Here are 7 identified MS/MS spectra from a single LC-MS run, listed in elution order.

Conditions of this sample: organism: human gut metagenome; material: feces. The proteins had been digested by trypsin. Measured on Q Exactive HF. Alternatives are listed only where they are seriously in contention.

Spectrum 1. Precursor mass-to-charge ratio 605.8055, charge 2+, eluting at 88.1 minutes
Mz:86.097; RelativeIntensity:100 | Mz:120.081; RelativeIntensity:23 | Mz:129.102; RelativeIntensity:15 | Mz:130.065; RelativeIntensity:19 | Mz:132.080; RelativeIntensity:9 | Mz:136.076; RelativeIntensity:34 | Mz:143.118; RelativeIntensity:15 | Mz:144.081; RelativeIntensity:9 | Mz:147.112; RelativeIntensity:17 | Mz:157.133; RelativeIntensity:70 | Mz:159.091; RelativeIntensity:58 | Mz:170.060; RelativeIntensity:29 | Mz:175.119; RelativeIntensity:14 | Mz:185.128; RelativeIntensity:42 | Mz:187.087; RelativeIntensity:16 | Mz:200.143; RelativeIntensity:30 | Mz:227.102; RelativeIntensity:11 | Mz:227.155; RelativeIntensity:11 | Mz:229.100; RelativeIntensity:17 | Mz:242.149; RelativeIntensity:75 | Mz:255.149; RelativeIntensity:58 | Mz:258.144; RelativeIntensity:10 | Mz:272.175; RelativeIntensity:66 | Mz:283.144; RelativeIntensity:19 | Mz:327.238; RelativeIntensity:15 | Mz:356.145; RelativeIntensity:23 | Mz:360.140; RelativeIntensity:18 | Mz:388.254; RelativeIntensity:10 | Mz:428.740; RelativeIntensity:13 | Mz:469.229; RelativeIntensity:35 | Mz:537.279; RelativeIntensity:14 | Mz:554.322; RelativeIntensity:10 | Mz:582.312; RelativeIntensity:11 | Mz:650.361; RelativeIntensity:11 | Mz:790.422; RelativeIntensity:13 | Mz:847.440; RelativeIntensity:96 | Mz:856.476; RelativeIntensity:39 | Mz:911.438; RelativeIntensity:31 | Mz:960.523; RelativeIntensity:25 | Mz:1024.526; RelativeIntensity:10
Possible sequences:
1) WLGGM[Oxidation]LTNFR [very high, 99%]
Explained peaks:
m/z 86.097: immonium L/I
m/z 847.440: y8-CH4SO+
m/z 272.175: a2+
m/z 159.091: immonium W
m/z 911.438: y8+
m/z 960.523: y9-CH4SO+
m/z 120.081: immonium F
m/z 175.119: y1+
m/z 537.279: y4+
m/z 790.422: y7-CH4SO+
m/z 650.361: y5+
m/z 1024.526: y9+

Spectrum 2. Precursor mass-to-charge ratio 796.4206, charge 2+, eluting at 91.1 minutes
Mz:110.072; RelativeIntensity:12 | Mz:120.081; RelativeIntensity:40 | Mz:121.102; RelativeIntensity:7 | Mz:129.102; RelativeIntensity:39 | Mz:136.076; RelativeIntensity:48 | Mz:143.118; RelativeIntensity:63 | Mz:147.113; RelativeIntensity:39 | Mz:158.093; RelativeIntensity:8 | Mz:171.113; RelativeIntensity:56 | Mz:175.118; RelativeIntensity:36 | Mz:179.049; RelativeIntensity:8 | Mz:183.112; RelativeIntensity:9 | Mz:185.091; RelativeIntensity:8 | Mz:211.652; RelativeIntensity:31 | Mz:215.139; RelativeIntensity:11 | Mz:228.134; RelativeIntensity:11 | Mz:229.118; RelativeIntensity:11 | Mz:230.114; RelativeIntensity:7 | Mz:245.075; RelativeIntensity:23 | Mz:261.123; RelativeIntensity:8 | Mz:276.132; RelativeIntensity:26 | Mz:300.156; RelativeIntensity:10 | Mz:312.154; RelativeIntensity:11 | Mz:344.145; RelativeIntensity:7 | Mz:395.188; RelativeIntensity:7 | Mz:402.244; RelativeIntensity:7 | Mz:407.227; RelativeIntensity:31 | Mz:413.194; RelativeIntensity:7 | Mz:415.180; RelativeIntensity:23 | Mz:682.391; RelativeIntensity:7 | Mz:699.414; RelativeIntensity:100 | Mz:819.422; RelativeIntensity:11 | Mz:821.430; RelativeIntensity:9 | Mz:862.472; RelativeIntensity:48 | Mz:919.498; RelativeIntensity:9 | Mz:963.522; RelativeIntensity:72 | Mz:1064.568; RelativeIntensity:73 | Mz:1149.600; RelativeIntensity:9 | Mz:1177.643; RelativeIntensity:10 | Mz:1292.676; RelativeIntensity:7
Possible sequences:
1) AVEDLTTYPSILGGR [very high, 99%]
Explained peaks:
m/z 699.414: y7+
m/z 1064.568: y10+
m/z 963.522: y9+
m/z 143.118: a2+
m/z 171.113: b2+
m/z 862.472: y8+
m/z 136.076: immonium Y
m/z 175.118: y1+
m/z 415.180: b4+
m/z 245.075: ED internal
m/z 228.134: LGG internal
m/z 229.118: VE internal
m/z 215.139: LT internal
m/z 300.156: b3+
m/z 1177.643: y11+
m/z 158.093: y1-NH3+
m/z 261.123: YP internal
m/z 185.091: PS internal
m/z 344.145: VED internal
m/z 1292.676: y12+
m/z 402.244: y4+
m/z 682.391: y7-NH3+

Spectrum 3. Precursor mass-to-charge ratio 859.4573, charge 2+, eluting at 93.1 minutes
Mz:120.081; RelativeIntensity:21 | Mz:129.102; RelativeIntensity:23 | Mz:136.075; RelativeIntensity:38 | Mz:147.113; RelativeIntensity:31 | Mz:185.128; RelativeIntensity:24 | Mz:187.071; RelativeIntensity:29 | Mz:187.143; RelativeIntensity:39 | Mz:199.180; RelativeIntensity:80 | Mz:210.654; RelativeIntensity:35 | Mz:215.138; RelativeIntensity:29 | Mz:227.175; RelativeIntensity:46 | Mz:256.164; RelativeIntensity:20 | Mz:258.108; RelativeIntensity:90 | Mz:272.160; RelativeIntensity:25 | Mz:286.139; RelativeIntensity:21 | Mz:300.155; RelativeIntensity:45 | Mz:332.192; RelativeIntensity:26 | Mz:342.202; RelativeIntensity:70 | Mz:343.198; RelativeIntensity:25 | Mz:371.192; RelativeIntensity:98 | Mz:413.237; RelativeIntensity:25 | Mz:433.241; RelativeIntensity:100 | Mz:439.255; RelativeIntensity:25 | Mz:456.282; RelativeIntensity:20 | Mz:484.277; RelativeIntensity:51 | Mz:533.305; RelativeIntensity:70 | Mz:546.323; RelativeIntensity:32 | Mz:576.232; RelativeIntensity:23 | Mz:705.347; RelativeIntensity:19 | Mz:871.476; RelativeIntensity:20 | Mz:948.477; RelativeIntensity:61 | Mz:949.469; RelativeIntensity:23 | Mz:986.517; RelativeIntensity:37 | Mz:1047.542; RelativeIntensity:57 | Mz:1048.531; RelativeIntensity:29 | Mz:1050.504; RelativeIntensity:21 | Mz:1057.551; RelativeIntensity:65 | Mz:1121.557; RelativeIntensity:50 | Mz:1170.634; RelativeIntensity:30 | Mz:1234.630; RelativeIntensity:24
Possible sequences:
1) LLDAAIADM[Oxidation]ELITGQK [very high, 99%]
Explained peaks:
m/z 433.241: y4+
m/z 371.192: LDAA internal
m/z 258.108: DAA internal
m/z 199.180: a2+
m/z 342.202: b3+
m/z 1057.551: y10-CH4SO+
m/z 484.277: b5+
m/z 1121.557: y10+
m/z 227.175: b2+
m/z 300.155: LDA internal
m/z 986.517: y9-CH4SO+
m/z 546.323: y5+
m/z 147.113: y1+
m/z 1170.634: y11-CH4SO+
m/z 332.192: y3+
m/z 272.160: ITG internal
m/z 413.237: b4+
m/z 1234.630: y11+
m/z 129.102: y1-H2O+
m/z 1050.504: y9+
m/z 456.282: a5+
m/z 256.164: AAI internal
m/z 871.476: y8-CH4SO+

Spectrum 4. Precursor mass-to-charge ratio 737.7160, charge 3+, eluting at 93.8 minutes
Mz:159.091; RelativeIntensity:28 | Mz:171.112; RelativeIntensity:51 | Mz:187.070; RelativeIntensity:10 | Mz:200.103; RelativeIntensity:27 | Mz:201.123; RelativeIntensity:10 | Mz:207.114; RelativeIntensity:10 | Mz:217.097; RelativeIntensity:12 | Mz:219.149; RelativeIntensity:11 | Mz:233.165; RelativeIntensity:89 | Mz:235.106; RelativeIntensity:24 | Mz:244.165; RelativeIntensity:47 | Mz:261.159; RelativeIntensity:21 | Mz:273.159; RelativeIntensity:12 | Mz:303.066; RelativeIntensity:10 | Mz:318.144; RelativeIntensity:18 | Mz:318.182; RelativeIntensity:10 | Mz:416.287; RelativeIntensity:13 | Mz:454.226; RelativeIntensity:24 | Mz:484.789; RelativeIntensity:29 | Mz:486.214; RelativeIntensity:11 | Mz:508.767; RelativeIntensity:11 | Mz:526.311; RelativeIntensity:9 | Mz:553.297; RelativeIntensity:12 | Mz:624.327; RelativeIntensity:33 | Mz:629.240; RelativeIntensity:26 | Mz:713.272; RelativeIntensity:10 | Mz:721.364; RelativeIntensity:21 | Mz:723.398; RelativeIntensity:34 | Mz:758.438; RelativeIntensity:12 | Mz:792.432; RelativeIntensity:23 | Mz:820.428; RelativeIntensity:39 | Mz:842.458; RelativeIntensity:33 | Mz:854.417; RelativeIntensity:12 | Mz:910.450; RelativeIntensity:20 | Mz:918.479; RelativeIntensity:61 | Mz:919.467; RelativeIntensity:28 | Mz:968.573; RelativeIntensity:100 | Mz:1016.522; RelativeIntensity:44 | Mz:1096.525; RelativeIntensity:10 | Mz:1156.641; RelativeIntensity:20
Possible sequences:
1) FLDPPLHEFVPTDEADIKK [high, 90%]
Explained peaks:
m/z 233.165: a2+
m/z 918.479: y16++
m/z 1016.522: y9+
m/z 820.428: b7+
m/z 919.467: y8+
m/z 629.240: PTDEAD internal
m/z 792.432: a7+
m/z 721.364: PPLHEF internal
m/z 261.159: b2+
m/z 508.767: y9++
m/z 1096.525: b9+

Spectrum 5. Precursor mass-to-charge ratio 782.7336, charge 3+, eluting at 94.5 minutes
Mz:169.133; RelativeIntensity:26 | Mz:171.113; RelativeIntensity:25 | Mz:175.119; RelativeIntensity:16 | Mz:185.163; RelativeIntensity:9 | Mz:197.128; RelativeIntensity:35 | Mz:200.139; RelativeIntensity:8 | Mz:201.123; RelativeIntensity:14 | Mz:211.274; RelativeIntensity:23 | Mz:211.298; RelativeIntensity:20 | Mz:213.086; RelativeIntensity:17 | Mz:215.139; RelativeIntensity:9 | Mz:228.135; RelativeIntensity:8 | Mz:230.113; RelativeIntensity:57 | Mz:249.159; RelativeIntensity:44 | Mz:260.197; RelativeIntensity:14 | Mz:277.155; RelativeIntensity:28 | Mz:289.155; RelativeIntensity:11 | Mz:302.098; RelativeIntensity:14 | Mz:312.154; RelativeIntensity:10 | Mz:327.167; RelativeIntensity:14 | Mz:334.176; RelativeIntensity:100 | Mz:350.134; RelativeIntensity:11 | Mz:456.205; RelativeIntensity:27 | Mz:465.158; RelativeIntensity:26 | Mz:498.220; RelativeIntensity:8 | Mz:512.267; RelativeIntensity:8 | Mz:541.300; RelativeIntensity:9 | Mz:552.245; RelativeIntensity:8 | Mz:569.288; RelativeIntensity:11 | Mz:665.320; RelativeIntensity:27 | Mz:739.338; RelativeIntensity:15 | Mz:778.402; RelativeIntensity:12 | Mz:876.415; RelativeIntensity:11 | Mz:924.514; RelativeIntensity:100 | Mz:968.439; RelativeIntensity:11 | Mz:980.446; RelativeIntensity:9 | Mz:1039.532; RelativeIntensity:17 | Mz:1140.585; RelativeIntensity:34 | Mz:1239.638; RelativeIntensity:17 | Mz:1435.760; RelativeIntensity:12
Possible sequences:
1) GLYIYGEDPVVTDPDTTHIIK [high, 90%]
Explained peaks:
m/z 334.176: b3+
m/z 924.514: y8+
m/z 1140.585: y10+
m/z 665.320: PDTTHI internal
m/z 465.158: YGED internal
m/z 171.113: b2+
m/z 1039.532: y9+
m/z 1239.638: y11+
m/z 260.197: y2+
m/z 302.098: GED internal
m/z 1435.760: y13+
m/z 350.134: YGE internal
m/z 312.154: DPV internal
m/z 552.245: PDTTH internal
m/z 512.267: PVVTD internal

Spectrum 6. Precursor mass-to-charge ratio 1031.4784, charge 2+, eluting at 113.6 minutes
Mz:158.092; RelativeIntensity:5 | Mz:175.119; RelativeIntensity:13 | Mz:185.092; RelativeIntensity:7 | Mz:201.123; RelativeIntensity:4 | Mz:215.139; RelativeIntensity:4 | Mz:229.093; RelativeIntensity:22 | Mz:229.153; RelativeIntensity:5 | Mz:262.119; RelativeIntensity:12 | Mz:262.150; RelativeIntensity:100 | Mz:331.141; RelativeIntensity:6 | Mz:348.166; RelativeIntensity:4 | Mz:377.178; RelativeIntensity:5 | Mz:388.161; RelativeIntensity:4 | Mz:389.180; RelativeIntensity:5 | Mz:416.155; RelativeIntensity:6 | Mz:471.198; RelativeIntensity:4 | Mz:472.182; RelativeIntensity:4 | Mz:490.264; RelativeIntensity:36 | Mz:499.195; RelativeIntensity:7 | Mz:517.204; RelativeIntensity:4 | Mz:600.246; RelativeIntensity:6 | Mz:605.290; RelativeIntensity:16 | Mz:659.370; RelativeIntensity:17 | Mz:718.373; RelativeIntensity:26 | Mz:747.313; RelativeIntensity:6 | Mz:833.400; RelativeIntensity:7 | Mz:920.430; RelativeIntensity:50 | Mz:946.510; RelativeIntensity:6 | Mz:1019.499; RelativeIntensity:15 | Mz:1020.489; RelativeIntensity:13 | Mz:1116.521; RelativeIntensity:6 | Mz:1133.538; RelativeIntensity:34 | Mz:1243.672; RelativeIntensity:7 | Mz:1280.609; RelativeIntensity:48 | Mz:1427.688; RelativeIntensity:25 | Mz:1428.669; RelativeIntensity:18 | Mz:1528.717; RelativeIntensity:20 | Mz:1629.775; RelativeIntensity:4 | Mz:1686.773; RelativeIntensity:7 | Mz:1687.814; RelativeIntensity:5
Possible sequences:
1) GGNFGTTFFNVSDLDLDSR [very high, 99%]
Explained peaks:
m/z 262.150: y2+
m/z 920.430: y8+
m/z 1280.609: y11+
m/z 490.264: y4+
m/z 1133.538: y10+
m/z 718.373: y6+
m/z 1427.688: y12+
m/z 229.093: b3+
m/z 1528.717: y13+
m/z 1428.669: y12+ 13C
m/z 605.290: y5+
m/z 1019.499: y9+
m/z 1020.489: y9+ 13C
m/z 175.119: y1+
m/z 262.119: NF internal
m/z 833.400: y7+
m/z 1116.521: y10-NH3+
m/z 416.155: b5-NH3+
m/z 377.178: y3+
m/z 158.092: y1-NH3+
m/z 1629.775: y14+
m/z 517.204: b6-NH3+

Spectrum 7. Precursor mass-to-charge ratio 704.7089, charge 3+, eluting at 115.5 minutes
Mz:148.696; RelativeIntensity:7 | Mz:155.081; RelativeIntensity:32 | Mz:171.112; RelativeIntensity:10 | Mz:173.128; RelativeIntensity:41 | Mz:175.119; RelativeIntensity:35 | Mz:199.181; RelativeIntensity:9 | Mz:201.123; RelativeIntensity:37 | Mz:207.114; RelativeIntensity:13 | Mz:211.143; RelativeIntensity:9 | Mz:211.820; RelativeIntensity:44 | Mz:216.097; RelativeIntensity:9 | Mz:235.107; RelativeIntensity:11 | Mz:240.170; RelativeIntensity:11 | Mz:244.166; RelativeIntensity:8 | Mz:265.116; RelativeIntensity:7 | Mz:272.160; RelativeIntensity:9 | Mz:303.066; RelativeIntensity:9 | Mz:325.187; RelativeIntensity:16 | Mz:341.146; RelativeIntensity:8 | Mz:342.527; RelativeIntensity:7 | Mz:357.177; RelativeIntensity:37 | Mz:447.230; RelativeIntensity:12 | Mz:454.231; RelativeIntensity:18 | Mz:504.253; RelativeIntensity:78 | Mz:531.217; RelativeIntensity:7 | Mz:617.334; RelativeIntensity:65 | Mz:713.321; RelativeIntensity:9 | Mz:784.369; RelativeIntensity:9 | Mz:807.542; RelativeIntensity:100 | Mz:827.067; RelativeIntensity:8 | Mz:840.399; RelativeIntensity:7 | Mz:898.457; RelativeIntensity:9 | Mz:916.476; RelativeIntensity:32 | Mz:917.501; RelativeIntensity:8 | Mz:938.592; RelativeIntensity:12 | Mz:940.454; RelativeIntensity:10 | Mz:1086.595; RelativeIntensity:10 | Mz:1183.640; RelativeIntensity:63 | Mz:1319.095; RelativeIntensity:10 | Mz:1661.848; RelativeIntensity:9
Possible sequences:
1) TVAAVDC[Carbamidomethyl]LVPGIGEIIGGSQR [high, 90%]
Explained peaks:
m/z 504.253: y5+
m/z 617.334: y6+
m/z 1183.640: y12+
m/z 173.128: a2+
m/z 357.177: AAVD internal
m/z 201.123: b2+
m/z 175.119: y1+
m/z 155.081: PG internal
m/z 916.476: y9+
m/z 454.231: PGIGE internal
m/z 325.187: b4-H2O+
m/z 447.230: y4+
m/z 1086.595: y11+
m/z 171.112: VA internal
m/z 272.160: b3+
m/z 216.097: SQ internal
m/z 244.166: a3+